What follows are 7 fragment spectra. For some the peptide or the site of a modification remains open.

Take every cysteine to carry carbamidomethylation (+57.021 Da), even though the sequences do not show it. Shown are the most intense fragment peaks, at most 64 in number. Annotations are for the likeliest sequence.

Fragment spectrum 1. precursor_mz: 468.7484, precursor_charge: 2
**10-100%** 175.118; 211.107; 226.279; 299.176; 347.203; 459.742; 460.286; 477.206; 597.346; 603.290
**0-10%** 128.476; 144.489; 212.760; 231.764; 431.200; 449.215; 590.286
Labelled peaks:
- y1 +R, 175.118
- y3 +AT, 347.203
- y4 +L, 460.286
- y5 +H, 597.346
- y5(2+), 299.176
- b2 +LN(-nh3), 211.107
- b4 +EH, 477.206
- b5 +L, 590.286
- a4, 449.215
- precursor-18(2+), 459.742
Top candidate: LN(-nh3)EHLATR (0.75) or anything else (0.25)

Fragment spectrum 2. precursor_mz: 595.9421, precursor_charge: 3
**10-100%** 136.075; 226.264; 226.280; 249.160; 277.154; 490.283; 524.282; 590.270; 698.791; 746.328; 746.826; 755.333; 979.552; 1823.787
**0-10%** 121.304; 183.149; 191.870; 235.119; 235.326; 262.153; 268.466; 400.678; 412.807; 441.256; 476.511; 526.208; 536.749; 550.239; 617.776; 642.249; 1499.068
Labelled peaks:
- y2 +SR, 262.153
- y4 +YV, 524.282
- y11(2+), 642.249
- y12(2+) +L, 698.791
- y13(2+) +I, 755.333
- b2 +YI, 277.154
- y13-18(2+), 746.328
- y13-17(2+), 746.826
- a2, 249.160
- precursor-17(3+), 590.270
- imm(Y), 136.075
Top candidate: YIILGSDANNYYVSR plus a calcium ion in place of two protons (+37.947 Da), site not determined (0.40) or anything else (0.60)

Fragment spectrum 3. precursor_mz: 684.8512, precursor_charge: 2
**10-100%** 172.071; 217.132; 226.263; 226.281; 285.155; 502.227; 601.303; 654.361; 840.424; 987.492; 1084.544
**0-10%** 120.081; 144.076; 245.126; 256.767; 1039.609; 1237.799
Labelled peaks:
- y5, 654.361
- y7 +GE, 840.424
- y8 +F, 987.492
- y9 +P, 1084.544
- b2 +NG, 172.071
- b3 +I, 285.155
- a2, 144.076
- internal-PF-28, 217.132
- internal-PF, 245.126
- internal-PFGEA, 502.227
- imm(F), 120.081
Top candidate: NGIPFGEAVW(kyn)FK (0.35) or anything else (0.65)

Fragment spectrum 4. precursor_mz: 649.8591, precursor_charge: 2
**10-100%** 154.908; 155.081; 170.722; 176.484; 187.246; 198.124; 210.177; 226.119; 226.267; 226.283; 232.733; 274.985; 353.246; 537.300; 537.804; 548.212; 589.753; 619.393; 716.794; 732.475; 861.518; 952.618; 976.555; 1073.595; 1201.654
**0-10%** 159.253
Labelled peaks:
- y5, 619.393
- y6 +L, 732.475
- y7 +E, 861.518
- y9 +PD, 1073.595
- y9(2+), 537.300
- y11 +GA, 1201.654
- b2 +PG, 155.081
- b3 +A, 226.119
- a3, 198.124
- y9(2+)+i, 537.804
Top candidate: PGAPDELFILAR (0.99)
Bond coverage: 6 of 11

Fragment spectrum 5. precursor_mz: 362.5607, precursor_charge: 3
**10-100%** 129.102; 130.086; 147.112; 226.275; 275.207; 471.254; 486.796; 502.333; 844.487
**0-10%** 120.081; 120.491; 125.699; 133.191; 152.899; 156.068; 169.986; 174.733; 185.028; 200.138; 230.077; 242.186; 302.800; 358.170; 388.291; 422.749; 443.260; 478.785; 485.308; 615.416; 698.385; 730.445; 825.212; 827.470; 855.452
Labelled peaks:
- y1 +K, 147.112
- y9(2+), 478.785
- b2(2+) +KK, 129.102
- y1-17, 130.086
- y2-18, 200.138
Top candidate: KKTPLGLEAK via the M+1 peak (0.35) or KQVAEIAAKK (0.10) or anything else (0.55)

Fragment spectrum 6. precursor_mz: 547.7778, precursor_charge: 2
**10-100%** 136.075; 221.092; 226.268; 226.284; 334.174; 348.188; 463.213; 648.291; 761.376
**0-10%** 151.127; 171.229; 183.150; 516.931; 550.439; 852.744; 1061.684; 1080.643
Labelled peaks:
- y4, 348.188
- y5 +N(deam), 463.213
- y7 +GQ, 648.291
- y8 +I, 761.376
- b2 +YG, 221.092
- b3 +L, 334.174
- imm(Y), 136.075
Top candidate: YGLIGQN(deam)GSGK (0.98)
Bond coverage: 5 of 10

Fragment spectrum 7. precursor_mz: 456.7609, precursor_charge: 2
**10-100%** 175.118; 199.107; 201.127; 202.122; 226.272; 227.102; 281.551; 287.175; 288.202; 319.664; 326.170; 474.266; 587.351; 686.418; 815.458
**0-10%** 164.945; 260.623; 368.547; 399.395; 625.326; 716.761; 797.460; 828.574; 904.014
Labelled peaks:
- y1 +R, 175.118
- y2 +L, 288.202
- y4 +AD, 474.266
- y5 +L, 587.351
- y6 +V, 686.418
- y7 +E, 815.458
- b2 +PE, 227.102
- b3 +V, 326.170
- a2, 199.107
Top candidate: PEVLADLR (0.99)
Bond coverage: 6 of 7

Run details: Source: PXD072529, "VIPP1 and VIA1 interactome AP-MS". Species listed for the study: Synechocystis sp. PCC 6803 and Chlamydomonas reinhardtii. Digestion enzyme: trypsin. Spectra were acquired by HCD fragmentation.